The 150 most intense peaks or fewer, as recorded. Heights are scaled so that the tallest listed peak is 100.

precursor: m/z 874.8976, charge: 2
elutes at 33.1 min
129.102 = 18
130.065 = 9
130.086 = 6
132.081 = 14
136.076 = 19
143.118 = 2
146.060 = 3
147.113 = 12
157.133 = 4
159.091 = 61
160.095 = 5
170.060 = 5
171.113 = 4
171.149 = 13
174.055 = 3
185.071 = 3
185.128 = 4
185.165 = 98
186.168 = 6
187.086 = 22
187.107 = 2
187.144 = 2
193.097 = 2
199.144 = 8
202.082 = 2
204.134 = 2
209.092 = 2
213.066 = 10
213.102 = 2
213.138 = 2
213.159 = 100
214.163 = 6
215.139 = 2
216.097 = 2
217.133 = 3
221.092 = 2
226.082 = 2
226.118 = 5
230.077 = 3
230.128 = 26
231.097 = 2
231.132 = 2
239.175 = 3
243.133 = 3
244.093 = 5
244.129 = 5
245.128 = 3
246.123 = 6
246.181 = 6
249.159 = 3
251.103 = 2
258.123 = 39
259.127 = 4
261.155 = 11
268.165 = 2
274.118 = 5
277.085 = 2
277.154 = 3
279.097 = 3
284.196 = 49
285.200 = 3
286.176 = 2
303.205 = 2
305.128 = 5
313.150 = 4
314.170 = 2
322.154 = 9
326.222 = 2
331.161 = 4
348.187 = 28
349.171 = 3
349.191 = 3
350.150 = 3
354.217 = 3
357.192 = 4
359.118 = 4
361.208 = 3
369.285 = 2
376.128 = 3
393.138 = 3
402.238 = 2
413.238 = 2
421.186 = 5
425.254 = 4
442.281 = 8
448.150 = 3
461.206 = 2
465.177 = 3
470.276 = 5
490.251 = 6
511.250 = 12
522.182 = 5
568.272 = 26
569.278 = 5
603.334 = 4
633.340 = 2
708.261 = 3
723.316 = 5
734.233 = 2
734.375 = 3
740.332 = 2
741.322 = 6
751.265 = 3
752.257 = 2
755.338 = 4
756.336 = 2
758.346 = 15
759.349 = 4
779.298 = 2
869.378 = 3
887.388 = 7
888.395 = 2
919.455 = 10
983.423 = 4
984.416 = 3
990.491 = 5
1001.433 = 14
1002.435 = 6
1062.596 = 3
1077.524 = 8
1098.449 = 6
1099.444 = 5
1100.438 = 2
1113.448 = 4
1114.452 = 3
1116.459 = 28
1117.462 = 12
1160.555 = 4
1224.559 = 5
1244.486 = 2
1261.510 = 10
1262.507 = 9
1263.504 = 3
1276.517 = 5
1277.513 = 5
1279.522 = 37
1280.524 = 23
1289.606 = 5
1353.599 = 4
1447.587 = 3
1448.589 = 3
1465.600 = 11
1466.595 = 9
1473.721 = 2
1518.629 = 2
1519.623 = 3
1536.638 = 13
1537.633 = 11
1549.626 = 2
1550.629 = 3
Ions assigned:
* 147.113 = y1
* 261.155 = y2
* 348.187 = y3
* 511.250 = y4
* 568.272 = y5
* 758.346 = y6
* 887.388 = y7
* 1001.433 = y8
* 1116.459 = y9
* 1279.522 = y10
* 1465.600 = y11
* 1536.638 = y12
* 213.159 = b2
* 284.196 = b3
* 470.276 = b4
* 633.340 = b5
* 129.102 = y1-H2O
* 130.086 = y1-NH3
* 244.129 = y2-NH3
* 331.161 = y3-NH3
* 740.332 = y6-H2O
* 741.322 = y6-NH3
* 869.378 = y7-H2O
* 983.423 = y8-H2O
* 1098.449 = y9-H2O
* 1261.510 = y10-H2O
* 1447.587 = y11-H2O
* 1518.629 = y12-H2O
* 1519.623 = y12-NH3
* 185.165 = a2
* 442.281 = a4
* 143.118 = internal VA-CO
* 171.113 = internal VA
* 193.097 = internal GY-CO
* 202.082 = internal SN
* 216.097 = internal NE-CO
* 221.092 = internal GY
* 226.082 = internal NE-H2O
* 230.077 = internal DN
* 230.128 = internal AW-CO
* 244.093 = internal NE
* 251.103 = internal YS
* 258.123 = internal AW
* 279.097 = internal YD
* 322.154 = internal WY-CO
* 350.150 = internal WY
* 357.192 = internal VAW
* 359.118 = internal DNE
* 393.138 = internal YDN
* 421.186 = internal AWY
* 465.177 = internal WYD
* 522.182 = internal YDNE
* 136.076 = imm. Y
* 159.091 = imm. W
* 160.095 = imm. W iso1
* 186.168 = a2 iso1
* 214.163 = b2 iso1
* 231.132 = internal AW-CO iso1
* 259.127 = internal AW iso1
* 285.200 = b3 iso1
* 349.191 = y3 iso1
* 569.278 = y5 iso1
* 759.349 = y6 iso1
* 888.395 = y7 iso1
* 1002.435 = y8 iso1
* 1099.444 = y9-H2O iso1
* 1100.438 = y9-H2O iso2
* 1117.462 = y9 iso1
* 1262.507 = y10-H2O iso1
* 1263.504 = y10-H2O iso2
* 1280.524 = y10 iso1
* 1448.589 = y11-H2O iso1
* 1466.595 = y11 iso1
* 1537.633 = y12 iso1
Best hit: LVAWYDNEW[Trp->Kynurenin]GYSNK
How sure: highly likely, 90%
Elemental formula: C81H109N19O25
Calculated mass: 1747.7842 Da
Matched intensity: 74%
Backbone bonds with an ion: 12 of 13
Organism: Acetivibrio thermocellus
Precursor neutral mass: 1747.781 Da

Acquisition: Experimental condition: organism: SEM1b microbial consortium (Ruminiclostridium thermocellum, Coprothermobacter proteolyticus, Methanothermobacter thermautotrophicus and others); material: cells from culture; medium: spruce cellulose medium; time: 13 h. The digesting enzyme was trypsin. Instrument and fragmentation method: Q Exactive, HCD.